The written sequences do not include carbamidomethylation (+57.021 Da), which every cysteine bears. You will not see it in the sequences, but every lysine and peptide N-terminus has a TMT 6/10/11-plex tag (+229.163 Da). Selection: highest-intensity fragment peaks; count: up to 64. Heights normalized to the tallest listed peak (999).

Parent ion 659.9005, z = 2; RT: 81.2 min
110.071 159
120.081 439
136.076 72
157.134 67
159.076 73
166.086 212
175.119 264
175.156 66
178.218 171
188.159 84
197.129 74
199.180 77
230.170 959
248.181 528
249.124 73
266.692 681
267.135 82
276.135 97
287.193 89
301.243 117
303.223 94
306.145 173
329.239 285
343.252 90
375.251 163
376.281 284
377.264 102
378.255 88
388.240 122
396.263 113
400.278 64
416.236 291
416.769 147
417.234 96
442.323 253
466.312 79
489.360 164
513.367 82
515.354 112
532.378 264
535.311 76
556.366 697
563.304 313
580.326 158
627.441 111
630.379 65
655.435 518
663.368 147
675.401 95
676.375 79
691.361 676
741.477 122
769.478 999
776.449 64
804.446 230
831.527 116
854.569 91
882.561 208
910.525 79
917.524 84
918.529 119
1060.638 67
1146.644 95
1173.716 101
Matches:
#1 VINVNLIGTF	near certain
Formula: C59[13C]4H104N13[15N]O16; Precursor error: +0.4 ppm; Backbone bonds with an ion: 8 of 9; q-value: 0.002; Protein match: 3-hydroxyacyl-CoA dehydrogenase type-2 (Hsd17b10, O08756); Organism: Mus musculus; Order not fixed by the main ion series: I7-G8
Assigned peaks: 166.086 (y1) | 267.135 (y2) | 329.239 (b1) | 442.323 (b2) | 556.366 (b3) | 655.435 (b4) | 769.478 (b5) | 882.561 (b6) | 249.124 (y2-H2O) | 306.145 (y3-H2O) | 301.243 (a1) | 627.441 (a4) | 854.569 (a6) | 120.081 (immonium F) | 230.170 (tag ion)

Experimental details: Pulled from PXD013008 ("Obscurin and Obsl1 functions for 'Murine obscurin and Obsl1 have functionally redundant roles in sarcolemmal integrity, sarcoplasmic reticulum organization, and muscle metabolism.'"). Taxonomy: Mus musculus. Sample conditions: run type: fraction series; material: soleus muscle. Proteolysis: trypsin. Acquisition: HCD on LTQ Orbitrap Elite.